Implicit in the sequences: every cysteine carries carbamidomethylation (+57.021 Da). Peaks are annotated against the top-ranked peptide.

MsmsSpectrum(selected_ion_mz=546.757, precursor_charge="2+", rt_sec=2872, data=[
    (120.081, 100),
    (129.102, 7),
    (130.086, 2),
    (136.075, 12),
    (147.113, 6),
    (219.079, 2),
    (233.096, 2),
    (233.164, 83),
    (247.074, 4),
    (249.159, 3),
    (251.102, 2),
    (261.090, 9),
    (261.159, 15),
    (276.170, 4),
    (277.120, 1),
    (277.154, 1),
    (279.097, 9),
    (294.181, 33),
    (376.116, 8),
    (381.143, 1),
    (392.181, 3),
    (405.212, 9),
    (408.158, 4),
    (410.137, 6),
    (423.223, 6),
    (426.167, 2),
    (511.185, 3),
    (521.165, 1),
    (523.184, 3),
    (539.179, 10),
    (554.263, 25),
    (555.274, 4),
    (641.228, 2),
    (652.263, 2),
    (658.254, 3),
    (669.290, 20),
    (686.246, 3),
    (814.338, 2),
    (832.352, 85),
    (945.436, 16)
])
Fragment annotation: 147.113 y1 +K | 294.181 y2 +F | 423.223 y3 +E | 554.263 y4 +M | 669.290 y5 +D | 832.352 y6 +Y | 945.436 y7 +L | 261.159 b2 +FL | 129.102 y1-H2O | 130.086 y1-NH3 | 276.170 y2-H2O | 277.154 y2-NH3 | 405.212 y3-H2O | 652.263 y5-NH3 | 814.338 y6-H2O | 233.164 a2 | 219.079 DM-CO internal | 233.096 ME-CO internal | 247.074 DM internal | 251.102 YD-CO internal | 261.090 ME internal | 277.120 EF internal | 279.097 YD internal | 376.116 DME internal | 392.181 LYD internal | 408.158 MEF internal | 410.137 YDM internal | 523.184 DMEF internal | 539.179 YDME internal | 120.081 F immonium | 136.075 Y immonium
First choice: FLYDMEFK
Confidence: 99%
Runners-up: nothing close
Modified residues: none; Monoisotopic mass: 1091.4998 Da; Intensity explained: 96%; Protein's organism: Homo sapiens; Precursor neutral mass: 1091.499 Da; Residues whose order the peaks leave open: none

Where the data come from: The analysed material came from Homo sapiens. The data were collected using HCD fragmentation.